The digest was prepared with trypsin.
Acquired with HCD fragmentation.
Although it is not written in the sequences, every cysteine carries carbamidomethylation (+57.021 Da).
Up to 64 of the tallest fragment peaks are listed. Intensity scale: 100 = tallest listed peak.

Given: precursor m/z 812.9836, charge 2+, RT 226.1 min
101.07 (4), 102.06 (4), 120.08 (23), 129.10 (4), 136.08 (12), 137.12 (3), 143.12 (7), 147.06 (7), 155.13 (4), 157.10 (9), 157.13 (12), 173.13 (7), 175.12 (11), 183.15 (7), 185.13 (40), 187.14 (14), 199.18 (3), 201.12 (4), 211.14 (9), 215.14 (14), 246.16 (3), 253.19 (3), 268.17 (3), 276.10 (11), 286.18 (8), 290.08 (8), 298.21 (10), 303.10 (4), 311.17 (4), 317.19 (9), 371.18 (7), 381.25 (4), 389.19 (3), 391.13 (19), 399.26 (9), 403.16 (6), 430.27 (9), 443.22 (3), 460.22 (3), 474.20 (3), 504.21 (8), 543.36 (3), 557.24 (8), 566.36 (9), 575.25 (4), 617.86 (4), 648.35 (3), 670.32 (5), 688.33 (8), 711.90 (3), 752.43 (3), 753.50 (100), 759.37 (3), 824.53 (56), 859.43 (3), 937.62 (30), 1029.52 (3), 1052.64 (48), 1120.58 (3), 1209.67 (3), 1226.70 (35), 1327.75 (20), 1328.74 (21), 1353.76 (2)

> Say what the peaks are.
129.10 is a_1+ | 157.10 is b_1+ | 157.13 is internal-AL-CO | 175.12 is y_1+ | 183.15 is internal-PL-CO | 185.13 is internal-AL | 187.14 is internal-LT-CO | 211.14 is internal-PL | 215.14 is internal-LT | 246.16 is y_2+ | 268.17 is internal-ALT-H2O | 286.18 is internal-ALT | 298.21 is internal-LLA | 317.19 is y_3+ | 430.27 is y_4+ | 543.36 is y_5+ | 670.32 is b_6-H2O+ | 688.33 is b_6+ | 753.50 is y_7+ | 824.53 is y_8+ | 937.62 is y_9+ | 1052.64 is y_10+

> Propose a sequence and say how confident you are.
(carb)-LALTMDLAPLLLAAR
Certainty: very likely, 90%
Next best: none close

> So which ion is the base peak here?
m/z 753.50 is due to y_7+, that is, the last 7 residues (PLLLAAR), charge 1+.

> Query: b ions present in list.
b1 and b6.

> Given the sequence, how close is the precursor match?
Error in ppm: +8.9 (calculated m/z 812.9764).

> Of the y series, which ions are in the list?
y1, y2, y3, y4, y5, y7, y8, y9 and y10.